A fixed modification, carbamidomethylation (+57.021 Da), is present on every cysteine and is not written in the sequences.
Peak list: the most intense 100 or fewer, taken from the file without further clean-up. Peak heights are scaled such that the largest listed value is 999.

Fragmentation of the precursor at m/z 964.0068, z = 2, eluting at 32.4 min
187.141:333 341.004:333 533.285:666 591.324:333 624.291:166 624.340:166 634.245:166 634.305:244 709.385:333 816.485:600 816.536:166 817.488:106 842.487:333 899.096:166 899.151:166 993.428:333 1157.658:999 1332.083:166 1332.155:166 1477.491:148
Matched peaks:
533.285	y4+
842.487	y7+ +PVL
1157.658	y10+ +PAF
624.291	b6-H2O+
Plausible peptides:
- NTSPLEQPAFPVLPFNR: 60%
Measured neutral mass: 1925.999 Da

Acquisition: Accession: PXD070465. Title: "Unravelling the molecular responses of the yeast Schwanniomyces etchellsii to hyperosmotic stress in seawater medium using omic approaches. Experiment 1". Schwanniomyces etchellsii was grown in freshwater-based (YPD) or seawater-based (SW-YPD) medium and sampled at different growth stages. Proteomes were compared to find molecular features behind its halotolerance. Sample conditions: organism: Schwanniomyces etchellsii; strain: CECT 11406; material: yeast cells. The peptides result from digestion with trypsin. The spectra were recorded on TripleTOF 6600+.